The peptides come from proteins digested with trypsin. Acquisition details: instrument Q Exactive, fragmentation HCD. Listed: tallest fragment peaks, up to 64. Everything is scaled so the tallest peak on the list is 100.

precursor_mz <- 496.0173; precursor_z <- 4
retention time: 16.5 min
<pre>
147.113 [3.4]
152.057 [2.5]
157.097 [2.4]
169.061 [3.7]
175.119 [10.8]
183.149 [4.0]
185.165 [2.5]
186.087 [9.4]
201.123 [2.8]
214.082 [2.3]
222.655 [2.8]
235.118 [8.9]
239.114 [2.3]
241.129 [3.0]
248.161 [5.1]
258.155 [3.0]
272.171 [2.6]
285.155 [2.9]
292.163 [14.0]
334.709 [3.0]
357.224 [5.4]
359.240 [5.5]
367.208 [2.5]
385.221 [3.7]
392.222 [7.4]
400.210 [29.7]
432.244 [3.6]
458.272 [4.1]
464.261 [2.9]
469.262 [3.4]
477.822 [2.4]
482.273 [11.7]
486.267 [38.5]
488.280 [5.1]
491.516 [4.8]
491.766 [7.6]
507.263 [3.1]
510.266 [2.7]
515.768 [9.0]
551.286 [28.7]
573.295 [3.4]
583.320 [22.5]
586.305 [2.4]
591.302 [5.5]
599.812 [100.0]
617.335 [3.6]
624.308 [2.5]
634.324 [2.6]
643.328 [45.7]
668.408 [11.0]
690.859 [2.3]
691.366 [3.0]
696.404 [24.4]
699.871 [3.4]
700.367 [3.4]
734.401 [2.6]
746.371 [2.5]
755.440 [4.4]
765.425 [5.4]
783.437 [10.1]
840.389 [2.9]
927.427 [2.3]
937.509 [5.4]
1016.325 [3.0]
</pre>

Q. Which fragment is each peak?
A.
y1+ +R	175.119
y3+ +IA	359.240
y4+ +E	488.280
y6+ +EE	746.371
y8++ +QR	515.768
y9++ +A	551.286
y10++ +P	599.812
y10+++	400.210
y11++ +S	643.328
y12++ +L	699.871
b2+ +TR	258.155
b3+ +V	357.224
b4+ +E	486.267
b5+ +P	583.320
b5++	292.163
b6+ +L	696.404
b7+ +S	783.437
b7++	392.222
y10-NH3++	591.302
y11-H2O++	634.324
y12-H2O++	690.859
b2-NH3+	241.129
b7-H2O+	765.425
a4+	458.272
a6+	668.408
a7+	755.440
p-H2O++++	491.516
internal LS	201.123
internal RVE-H2O	367.208
internal RVE	385.221
internal RVEP	482.273
p-H2O++++ 13C	491.766
y12-H2O++ 13C	691.366
y12++ 13C	700.367

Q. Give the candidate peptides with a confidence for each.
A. {"TRVEPLSPAQREEEIAR": "secure, 99%"}

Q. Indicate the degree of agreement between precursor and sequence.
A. theoretical_mz=496.0170; error=+0.6 ppm.

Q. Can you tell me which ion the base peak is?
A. At m/z 599.812 the ion is y10++, which denotes the last 10 residues (PAQREEEIAR), charge 2+.

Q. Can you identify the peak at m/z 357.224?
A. Identity of m/z 357.224: b3+ - the first 3 residues (TRV), charge 1+.

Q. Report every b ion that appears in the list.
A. b2, b3, b4, b5, b6 and b7.